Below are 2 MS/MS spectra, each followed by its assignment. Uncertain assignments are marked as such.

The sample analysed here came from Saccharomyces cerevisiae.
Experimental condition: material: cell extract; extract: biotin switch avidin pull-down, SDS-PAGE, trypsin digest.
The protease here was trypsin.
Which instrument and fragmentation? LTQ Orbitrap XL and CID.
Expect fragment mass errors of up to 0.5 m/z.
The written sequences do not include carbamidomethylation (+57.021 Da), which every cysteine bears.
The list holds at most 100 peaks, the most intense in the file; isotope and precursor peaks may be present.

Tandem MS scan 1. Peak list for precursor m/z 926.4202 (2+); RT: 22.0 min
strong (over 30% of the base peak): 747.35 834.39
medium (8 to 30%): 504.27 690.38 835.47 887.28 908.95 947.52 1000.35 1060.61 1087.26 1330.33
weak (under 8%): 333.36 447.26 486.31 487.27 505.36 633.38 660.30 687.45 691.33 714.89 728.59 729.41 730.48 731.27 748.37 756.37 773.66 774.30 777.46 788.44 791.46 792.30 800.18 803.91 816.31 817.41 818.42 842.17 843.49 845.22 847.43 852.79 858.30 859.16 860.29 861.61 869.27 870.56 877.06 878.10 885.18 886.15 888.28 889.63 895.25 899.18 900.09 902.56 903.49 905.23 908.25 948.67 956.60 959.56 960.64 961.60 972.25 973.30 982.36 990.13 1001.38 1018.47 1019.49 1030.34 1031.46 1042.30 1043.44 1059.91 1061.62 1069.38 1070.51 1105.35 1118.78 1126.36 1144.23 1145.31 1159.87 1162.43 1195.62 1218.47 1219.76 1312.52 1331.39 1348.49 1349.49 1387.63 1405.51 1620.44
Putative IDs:
1. QVFEICQEAGQHM[Oxidation]MK (prob. 50%)
2. QVFEICQEAGQHMM[Oxidation]K (prob. 35%)
Peak identities for the leading candidate: 747.35 y6 | 504.27 b4 | 947.52 y8 | 887.28 b7-H2O | 690.38 y5 | 748.37 y6 13C | 1348.49 y11 | 948.67 y8 13C | 1105.35 b9 | 691.33 y5 13C | 777.46 b6 | 729.41 y6-H2O | 505.36 b4 13C | 1349.49 y11 13C

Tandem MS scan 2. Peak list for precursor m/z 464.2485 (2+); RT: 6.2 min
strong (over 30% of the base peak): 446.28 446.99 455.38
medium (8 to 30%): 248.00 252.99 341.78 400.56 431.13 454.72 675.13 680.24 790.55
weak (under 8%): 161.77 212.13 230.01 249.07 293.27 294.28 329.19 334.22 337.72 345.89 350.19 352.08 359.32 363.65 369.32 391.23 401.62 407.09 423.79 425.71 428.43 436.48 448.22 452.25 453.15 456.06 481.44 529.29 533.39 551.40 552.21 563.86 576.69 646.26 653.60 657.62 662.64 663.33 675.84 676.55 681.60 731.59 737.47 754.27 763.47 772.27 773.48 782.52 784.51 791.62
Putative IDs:
1. HDVKAETK (prob. 99%)
Modifications: none
Peak identities: 455.38 p-H2O++ | 680.24 b6 | 252.99 b2 | 431.13 y4-NH3 | 248.00 y2 | 790.55 y7 | 675.13 y6 | 772.27 y7-H2O | 663.33 b6-NH3 | 352.08 b3 | 551.40 b5 | 791.62 y7 13C